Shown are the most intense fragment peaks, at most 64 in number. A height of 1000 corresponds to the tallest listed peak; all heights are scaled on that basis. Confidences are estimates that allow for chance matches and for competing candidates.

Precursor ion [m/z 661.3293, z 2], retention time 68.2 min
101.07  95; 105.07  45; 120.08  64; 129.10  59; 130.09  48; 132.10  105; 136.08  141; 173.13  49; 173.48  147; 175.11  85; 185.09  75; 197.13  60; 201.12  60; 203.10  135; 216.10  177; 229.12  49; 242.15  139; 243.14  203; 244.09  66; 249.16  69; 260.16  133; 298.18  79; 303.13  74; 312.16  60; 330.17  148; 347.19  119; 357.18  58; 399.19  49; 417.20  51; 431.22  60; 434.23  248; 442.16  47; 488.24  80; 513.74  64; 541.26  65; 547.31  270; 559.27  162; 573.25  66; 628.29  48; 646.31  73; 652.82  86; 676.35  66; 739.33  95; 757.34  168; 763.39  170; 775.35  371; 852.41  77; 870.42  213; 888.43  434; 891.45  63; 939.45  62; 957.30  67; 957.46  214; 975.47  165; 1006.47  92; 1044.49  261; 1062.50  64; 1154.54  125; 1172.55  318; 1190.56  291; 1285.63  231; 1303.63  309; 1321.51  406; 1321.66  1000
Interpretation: TTIDQSELSSQL (almost certain)
PTMs: none; Bonds covered: 10 of 11; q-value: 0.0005; Species: Homo sapiens; Order not fixed by the main ion series: none
Assigned peaks:
- y1, 132.10
- y2, 260.16
- y3, 347.19
- y4, 434.23
- y5, 547.31
- y6, 676.35
- y7, 763.39
- y8, 891.45
- y9, 1006.47
- b2, 203.10
- b4, 431.22
- b5, 559.27
- b6, 646.31
- b7, 775.35
- b8, 888.43
- b9, 975.47
- b10, 1062.50
- b11, 1190.56
- y2-H2O, 242.15
- y2-NH3, 243.14
- y3-NH3, 330.17
- y4-NH3, 417.20
- b2-H2O, 185.09
- b3-H2O, 298.18
- b5-H2O, 541.26
- b6-H2O, 628.29
- b7-H2O, 757.34
- b8-H2O, 870.42
- b9-H2O, 957.46
- b10-H2O, 1044.49
- b11-H2O, 1172.55
- a2, 175.11
- prec-NH3(2+), 652.82
- prec, 1321.66
- LS-CO internal, 173.13
- LS internal, 201.12
- QS internal, 216.10
- ID internal, 229.12
- DQ internal, 244.09
- SSQ internal, 303.13
- IDQ internal, 357.18
- immonium Q, 101.07

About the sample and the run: Source species: Homo sapiens. Undigested sample; no protease applied. The instrument used was Orbitrap Fusion.